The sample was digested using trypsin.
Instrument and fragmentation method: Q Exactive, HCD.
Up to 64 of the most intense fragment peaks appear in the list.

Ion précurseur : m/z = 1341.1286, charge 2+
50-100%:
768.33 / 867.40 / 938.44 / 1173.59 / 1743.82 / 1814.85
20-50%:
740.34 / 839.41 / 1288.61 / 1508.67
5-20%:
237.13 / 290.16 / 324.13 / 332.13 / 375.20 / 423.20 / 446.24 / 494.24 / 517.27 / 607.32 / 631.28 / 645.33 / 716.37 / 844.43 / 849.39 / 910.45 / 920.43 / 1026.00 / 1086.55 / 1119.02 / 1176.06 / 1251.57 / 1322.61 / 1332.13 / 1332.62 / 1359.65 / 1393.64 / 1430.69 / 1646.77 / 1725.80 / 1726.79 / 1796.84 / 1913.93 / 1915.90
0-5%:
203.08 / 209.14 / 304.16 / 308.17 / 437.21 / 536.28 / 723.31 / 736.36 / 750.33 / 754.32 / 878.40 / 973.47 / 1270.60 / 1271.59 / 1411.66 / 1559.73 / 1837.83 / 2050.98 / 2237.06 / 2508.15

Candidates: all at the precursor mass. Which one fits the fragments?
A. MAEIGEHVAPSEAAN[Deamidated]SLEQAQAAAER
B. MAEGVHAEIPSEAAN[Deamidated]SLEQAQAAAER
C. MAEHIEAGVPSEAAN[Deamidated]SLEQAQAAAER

A fits best. Ion types: b and y; matched: 33 for A, 24 for B and 24 for C.

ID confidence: very high
Explained peaks: {"y2": 304.16, "y3": 375.20, "y4": 446.24, "y5": 517.27, "y6": 645.33, "y7": 716.37, "y8": 844.43, "y9": 973.47, "y10": 1086.55, "y11": 1173.59, "y12": 1288.61, "y13": 1359.65, "y14": 1430.69, "y15": 1559.73, "y16": 1646.77, "y17": 1743.82, "y18": 1814.85, "y19": 1913.93, "y20": 2050.98, "y20^2": 1026.00, "y22": 2237.06, "y22^2": 1119.02, "b2": 203.08, "b3": 332.13, "b6": 631.28, "b7": 768.33, "b8": 867.40, "b9": 938.44, "b12": 1251.57, "b13": 1322.61, "b14": 1393.64, "b15": 1508.67, "b18": 1837.83, "y12-H2O": 1270.60, "y12-NH3": 1271.59, "y17-H2O": 1725.80, "y17-NH3": 1726.79, "y18-H2O": 1796.84, "b7-H2O": 750.33, "b8-H2O": 849.39, "b9-H2O": 920.43, "a7": 740.34, "a8": 839.41, "a9": 910.45, "precursor-H2O^2": 1332.13, "precursor-NH3^2": 1332.62, "internal HV-CO": 209.14, "internal HV": 237.13, "internal HVA": 308.17, "internal GEH": 324.13, "internal GEHV": 423.20, "internal IGEH": 437.21}